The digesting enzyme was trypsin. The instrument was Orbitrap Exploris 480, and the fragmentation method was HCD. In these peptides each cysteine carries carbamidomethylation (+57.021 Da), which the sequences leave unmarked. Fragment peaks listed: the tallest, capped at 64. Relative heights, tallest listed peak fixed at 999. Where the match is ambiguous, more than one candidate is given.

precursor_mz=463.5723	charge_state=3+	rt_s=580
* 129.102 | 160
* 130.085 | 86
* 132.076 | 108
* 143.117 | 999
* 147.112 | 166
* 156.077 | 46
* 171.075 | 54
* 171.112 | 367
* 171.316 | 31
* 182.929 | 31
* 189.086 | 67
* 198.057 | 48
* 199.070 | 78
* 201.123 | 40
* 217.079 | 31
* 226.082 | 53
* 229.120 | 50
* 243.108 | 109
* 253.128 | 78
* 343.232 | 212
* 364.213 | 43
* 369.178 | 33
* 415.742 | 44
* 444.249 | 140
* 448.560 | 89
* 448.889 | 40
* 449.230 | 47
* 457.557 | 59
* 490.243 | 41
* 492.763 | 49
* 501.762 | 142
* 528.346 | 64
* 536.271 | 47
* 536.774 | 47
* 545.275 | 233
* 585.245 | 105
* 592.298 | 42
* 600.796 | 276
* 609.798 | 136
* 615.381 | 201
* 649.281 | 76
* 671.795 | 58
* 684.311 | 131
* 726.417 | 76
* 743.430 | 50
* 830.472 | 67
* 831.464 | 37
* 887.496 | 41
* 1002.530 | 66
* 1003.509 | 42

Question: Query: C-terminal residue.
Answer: Residue: lysine (K).

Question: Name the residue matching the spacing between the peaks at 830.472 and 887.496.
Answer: The residue matching the gap of 57.024 is glycine (G), residue mass 57.021.

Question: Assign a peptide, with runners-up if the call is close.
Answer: {"AVESN(deam)GSQSGKPVK": 0.99}

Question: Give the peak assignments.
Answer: y1-H2O+ 129.102; y1-NH3+ 130.085; a2+ 143.117; y1+ 147.112; b2+ 171.112; internal-ES-CO 189.086; internal-ES-H2O 199.070; internal-ES 217.079; y3+ 343.232; b4-H2O+ 369.178; y8++ 415.742; y9++ 444.249; y10-H2O++ 492.763; y10++ 501.762; y5+ 528.346; y11-H2O++ 536.271; y11-NH3++ 536.774; y11++ 545.275; y12-H2O++ 600.796; y12++ 609.798; y6+ 615.381; y7-NH3+ 726.417; y7+ 743.430; y8+ 830.472; y9+ 887.496; y10+ 1002.530

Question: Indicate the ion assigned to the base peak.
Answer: The ion observed at m/z 143.117 is a2+. It represents the first 2 residues (AV), charge 1+, minus CO.

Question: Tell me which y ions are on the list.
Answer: y1, y3, y5, y6, y7, y8, y9, y10, y11 and y12.

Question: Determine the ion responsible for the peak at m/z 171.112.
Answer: For m/z 171.112, the assignment is b2+: the first 2 residues (AV), charge 1+.